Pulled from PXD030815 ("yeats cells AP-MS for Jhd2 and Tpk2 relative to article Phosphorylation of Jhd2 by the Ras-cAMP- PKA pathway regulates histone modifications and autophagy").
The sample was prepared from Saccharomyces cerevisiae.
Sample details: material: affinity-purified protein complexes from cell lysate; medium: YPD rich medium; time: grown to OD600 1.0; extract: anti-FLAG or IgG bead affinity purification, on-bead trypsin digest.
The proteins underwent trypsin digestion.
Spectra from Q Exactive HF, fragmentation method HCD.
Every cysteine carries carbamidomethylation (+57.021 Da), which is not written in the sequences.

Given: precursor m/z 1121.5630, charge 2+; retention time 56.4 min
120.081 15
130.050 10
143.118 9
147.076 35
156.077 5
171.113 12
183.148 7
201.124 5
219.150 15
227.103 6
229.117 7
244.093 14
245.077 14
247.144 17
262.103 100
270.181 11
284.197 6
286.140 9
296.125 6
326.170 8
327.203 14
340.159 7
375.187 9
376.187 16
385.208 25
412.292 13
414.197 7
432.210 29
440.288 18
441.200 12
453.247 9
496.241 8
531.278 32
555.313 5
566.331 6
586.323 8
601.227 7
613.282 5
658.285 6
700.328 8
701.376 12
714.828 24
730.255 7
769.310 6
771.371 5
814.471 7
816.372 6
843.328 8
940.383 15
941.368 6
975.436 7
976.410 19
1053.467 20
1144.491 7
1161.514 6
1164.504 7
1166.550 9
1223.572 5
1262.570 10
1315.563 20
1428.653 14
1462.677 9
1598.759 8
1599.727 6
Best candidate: FVEPIDDCPAGNIIGLVGIDQ, probability 90%
Mods: only the fixed ones
Molecular formula: C99H156N24O33S
Calculated mass: 2241.0987 Da
Error: +5.7 ppm
Backbone bonds with an ion: 15 of 20
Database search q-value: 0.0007
From protein: Elongation factor 2 (EFT1, P32324)
Position in protein: 441-461
Measured neutral mass: 2241.111 Da
Annotation: y_1 147.076, y_2 262.103, y_3 375.187, y_4 432.210, y_5 531.278, y_7 701.376, y_8 814.471, b_2 247.144, b_3 376.187, b_5 586.323, b_7 816.372, b_8 976.410, b_10 1144.491, b_12 1315.563, b_13 1428.653, b_15 1598.759, y_1-NH3 130.050, y_2-H2O 244.093, y_2-NH3 245.077, y_4-H2O 414.197, a_2 219.150, int IG-CO 143.118, int IG 171.113, int VE-CO 201.124, int EP 227.103, int VE 229.117, int GLV 270.181, int IIG 284.197, int GID 286.140, int VEP 326.170, int GLVG 327.203, int PAGN 340.159, int VGID 385.208, int PIDD 441.200, int PAGNI 453.247, int PAGNII 566.331, int PIDDC 601.227, imm F 120.081